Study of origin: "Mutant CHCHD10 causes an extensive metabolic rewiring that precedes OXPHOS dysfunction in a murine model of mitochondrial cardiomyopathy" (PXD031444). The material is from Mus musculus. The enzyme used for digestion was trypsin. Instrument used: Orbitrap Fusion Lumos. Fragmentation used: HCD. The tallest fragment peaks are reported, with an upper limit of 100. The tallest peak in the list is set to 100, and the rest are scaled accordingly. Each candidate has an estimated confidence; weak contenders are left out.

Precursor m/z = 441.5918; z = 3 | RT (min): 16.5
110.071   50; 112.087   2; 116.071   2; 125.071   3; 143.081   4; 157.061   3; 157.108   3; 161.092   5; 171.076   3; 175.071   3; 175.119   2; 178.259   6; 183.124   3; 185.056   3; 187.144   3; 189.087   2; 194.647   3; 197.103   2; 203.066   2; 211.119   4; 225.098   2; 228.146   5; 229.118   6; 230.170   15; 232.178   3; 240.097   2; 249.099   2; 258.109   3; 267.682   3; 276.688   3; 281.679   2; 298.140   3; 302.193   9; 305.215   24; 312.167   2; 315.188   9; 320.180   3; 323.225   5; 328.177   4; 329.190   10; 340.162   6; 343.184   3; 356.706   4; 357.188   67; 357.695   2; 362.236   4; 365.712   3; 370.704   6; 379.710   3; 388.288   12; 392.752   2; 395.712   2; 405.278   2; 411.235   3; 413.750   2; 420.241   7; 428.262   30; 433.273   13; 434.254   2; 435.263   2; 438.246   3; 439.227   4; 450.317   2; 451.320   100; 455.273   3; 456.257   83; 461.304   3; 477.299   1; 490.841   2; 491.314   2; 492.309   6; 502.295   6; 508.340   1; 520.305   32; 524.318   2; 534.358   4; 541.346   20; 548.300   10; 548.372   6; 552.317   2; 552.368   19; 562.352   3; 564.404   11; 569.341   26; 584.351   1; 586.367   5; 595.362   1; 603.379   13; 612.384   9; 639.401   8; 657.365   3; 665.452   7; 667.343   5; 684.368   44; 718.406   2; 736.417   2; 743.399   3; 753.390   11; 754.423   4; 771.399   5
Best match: RAEVLDSTK[TMTpro] (firm)
Calculated mass: 1321.7526 Da | Precursor mass error: +0.7 ppm | Share of listed intensity explained: 60% | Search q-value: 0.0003 | Source protein: Cytochrome b-c1 complex subunit Rieske, mitochondrial (Uqcrfs1, Q9CR68) | Organism: Mus musculus | Observed mass: 1321.754 Da
Fragment ions: 112.087 = imm R-NH3; 161.092 = int ST-CO; 171.076 = int ST-H2O; 175.071 = int DS-CO; 185.056 = int DS-H2O; 189.087 = int ST; 203.066 = int DS; 211.119 = b2-NH3; 228.146 = b2; 229.118 = int EV; 267.682 = y2-H2O 2+; 276.688 = y2 2+; 305.215 = intact tag; 329.190 = a3; 340.162 = b3-NH3; 357.188 = b3; 428.262 = a4; 438.246 = b4-H2O; 439.227 = b4-NH3; 451.320 = y1; 456.257 = b4; 534.358 = y2-H2O; 541.346 = a5; 552.317 = b5-NH3; 552.368 = y2; 569.341 = b5; 639.401 = y3; 667.343 = b6-NH3; 684.368 = b6; 736.417 = y4-H2O; 743.399 = a7; 753.390 = b7-H2O; 754.423 = y4; 771.399 = b7